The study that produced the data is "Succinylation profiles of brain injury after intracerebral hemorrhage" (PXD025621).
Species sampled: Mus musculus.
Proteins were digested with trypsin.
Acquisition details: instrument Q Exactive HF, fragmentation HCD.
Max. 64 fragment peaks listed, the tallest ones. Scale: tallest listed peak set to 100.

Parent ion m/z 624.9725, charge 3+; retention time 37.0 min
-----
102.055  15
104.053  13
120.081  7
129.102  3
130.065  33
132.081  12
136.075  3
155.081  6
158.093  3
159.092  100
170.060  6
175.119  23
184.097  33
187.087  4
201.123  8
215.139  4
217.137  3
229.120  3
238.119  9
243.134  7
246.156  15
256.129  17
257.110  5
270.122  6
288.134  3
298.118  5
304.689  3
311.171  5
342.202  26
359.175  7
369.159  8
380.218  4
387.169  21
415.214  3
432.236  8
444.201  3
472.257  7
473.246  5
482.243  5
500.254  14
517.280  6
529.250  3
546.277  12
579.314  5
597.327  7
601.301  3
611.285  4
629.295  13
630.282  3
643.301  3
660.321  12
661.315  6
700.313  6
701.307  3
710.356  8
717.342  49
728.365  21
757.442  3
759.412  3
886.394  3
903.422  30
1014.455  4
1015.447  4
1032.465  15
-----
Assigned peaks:
175.119	y1 +R
246.156	y2 +A
432.236	y3 +W
546.277	y4 +N
660.321	y5 +N
717.342	y6 +G
359.175	y6^2
903.422	y7 +W
1032.465	y8 +E
342.202	b2 +LK[Succinyl]
597.327	b5 +PGT
728.365	b6 +M
158.093	y1-NH3
529.250	y4-NH3
643.301	y5-NH3
700.313	y6-NH3
886.394	y7-NH3
1014.455	y8-H2O
630.282	y10-NH3^2
579.314	b5-H2O
710.356	b6-H2O
155.081	int PG
215.139	int IE-CO
238.119	int PGT-H2O
243.134	int IE
256.129	int PGT
387.169	int PGTM
500.254	int PGTMI
629.295	int PGTMIE
102.055	E immonium
104.053	M immonium
159.092	W immonium
Match: LK[Succinyl]PGTMIEWGNNWAR
Assignment confidence: confident, 99%
Precursor mass error: -1.7 ppm
Precursor neutral mass: 1871.896 Da